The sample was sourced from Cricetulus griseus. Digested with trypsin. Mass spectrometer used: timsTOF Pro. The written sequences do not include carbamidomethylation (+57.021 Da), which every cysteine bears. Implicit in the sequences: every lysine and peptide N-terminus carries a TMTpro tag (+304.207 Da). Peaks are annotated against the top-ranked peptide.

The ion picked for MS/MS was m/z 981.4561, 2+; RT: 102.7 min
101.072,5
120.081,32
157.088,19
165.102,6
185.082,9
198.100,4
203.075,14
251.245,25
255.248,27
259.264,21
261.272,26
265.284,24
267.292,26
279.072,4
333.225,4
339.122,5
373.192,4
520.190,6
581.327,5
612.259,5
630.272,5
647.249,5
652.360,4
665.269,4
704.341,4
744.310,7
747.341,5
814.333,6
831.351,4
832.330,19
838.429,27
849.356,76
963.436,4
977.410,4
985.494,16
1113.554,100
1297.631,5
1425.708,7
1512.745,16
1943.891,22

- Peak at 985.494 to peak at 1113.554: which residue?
  Observed difference: 128.060. Matching residue: glutamine (Q). Residue mass: 128.059.

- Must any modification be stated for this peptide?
  No, none to report.

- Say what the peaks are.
  y6 at 665.27 | y8 at 849.36 | y9 at 977.41 | b2 at 581.33 | b3 at 652.36 | b5 at 838.43 | b6 at 985.49 | b7 at 1113.55 | b9 at 1297.63 | b10 at 1425.71 | b11 at 1512.75 | y5-NH3 at 520.19 | y8-H2O at 831.35 | y8-NH3 at 832.33 | int PSQSTE at 630.27 | Imm-Q at 101.07 | Imm-F at 120.08

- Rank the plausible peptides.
  FEAGEFQPSQSTENS (very high)